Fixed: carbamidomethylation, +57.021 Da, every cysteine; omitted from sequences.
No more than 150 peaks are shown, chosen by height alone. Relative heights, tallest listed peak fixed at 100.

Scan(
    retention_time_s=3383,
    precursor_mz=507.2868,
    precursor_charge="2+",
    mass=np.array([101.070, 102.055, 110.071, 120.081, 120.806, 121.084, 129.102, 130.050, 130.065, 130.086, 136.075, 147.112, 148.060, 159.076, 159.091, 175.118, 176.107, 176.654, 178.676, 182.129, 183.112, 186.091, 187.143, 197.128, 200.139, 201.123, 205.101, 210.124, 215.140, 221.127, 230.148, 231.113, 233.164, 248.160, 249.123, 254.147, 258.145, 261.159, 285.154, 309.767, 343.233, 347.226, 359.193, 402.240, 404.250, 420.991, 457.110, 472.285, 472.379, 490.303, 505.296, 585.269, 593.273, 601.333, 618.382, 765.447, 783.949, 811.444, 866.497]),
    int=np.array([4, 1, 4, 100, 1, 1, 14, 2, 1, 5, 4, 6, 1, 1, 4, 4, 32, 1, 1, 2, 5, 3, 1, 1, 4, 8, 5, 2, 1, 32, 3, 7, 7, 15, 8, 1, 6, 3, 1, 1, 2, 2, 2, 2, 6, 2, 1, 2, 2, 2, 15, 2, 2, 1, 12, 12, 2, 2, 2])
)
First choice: FTFLTGVTK, probability 0.99
Mods: none | Mass error: -0.3 ppm | Explained intensity: 73% | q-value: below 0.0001 | Source protein: AAA-ATPase-like domain-containing protein (HMPREF9195_00984, A0AA87NUX5) | Location: 199-207 | Measured neutral mass: 1012.559 Da
Fragment ions: {"120.081": "immonium F", "121.084": "immonium F M+1", "129.102": "y_1-H2O", "130.086": "y_1-NH3", "147.112": "y_1", "159.076": "internal-TG", "183.112": "internal-VT-H2O", "187.143": "internal-LT-CO", "197.128": "internal-LT-H2O", "201.123": "internal-VT", "215.140": "internal-LT", "221.127": "a_2", "230.148": "y_2-H2O", "231.113": "b_2-H2O", "233.164": "internal-FL-CO", "248.160": "y_2", "249.123": "b_2", "258.145": "internal-TGV", "261.159": "internal-FL", "347.226": "y_3", "359.193": "internal-TGVT", "404.250": "y_4", "505.296": "y_5", "618.382": "y_6", "765.447": "y_7", "866.497": "y_8"}

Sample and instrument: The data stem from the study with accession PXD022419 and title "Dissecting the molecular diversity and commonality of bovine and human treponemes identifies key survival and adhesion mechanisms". Recorded for this sample: material: cell pellet. Peptides were generated by digestion with trypsin. Instrument | Q Exactive.